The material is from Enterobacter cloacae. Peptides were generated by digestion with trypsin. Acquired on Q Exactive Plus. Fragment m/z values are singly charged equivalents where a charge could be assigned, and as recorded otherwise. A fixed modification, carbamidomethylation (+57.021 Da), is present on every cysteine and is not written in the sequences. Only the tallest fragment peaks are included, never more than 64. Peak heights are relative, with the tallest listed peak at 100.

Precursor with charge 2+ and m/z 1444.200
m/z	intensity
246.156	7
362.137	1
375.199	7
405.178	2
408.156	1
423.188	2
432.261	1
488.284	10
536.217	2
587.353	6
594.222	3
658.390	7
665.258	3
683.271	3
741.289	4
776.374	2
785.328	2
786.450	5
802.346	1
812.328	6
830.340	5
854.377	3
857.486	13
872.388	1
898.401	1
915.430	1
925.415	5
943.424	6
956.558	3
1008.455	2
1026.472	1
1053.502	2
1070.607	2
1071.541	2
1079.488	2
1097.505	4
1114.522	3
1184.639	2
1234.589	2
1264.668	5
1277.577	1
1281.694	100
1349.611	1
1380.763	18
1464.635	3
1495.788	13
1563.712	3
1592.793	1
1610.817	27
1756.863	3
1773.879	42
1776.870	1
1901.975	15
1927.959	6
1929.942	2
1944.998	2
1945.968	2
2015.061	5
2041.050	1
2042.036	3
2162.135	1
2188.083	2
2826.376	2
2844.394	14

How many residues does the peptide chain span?
25 residues in total.

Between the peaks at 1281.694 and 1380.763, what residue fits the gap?
The two peaks differ by 99.069; this matches valine (V), residue mass 99.068.

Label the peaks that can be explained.
y(2) 246.156
TME internal 362.137
y(3) 375.199
b(4)-H2O 405.178
b(4) 423.188
FLK[Carbamyl] internal 432.261
y(4) 488.284
b(5)-H2O 536.217
y(5) 587.353
y(6) 658.390
b(6)-H2O 665.258
b(6) 683.271
y(7) 786.450
a(7) 802.346
b(7)-H2O 812.328
b(7) 830.340
y(8) 857.486
a(8) 915.430
b(8)-H2O 925.415
b(8) 943.424
y(9) 956.558
y(10) 1070.607
b(9)-NH3 1097.505
b(9) 1114.522
y(11) 1184.639
y(12)-NH3 1264.668
y(12) 1281.694
y(13) 1380.763
y(14) 1495.788
y(15)-H2O 1592.793
y(15) 1610.817
y(16)-NH3 1756.863
y(16) 1773.879
y(17)-NH3 1927.959
y(17) 1944.998
y(18)-NH3 2041.050

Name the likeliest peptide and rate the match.
ASYTMEFLK[Carbamyl]YDDVPNNVAQAVIEAR - fairly confident

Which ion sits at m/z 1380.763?
Assignment for m/z 1380.763: y(13), i.e. the last 13 residues (VPNNVAQAVIEAR), charge 1+.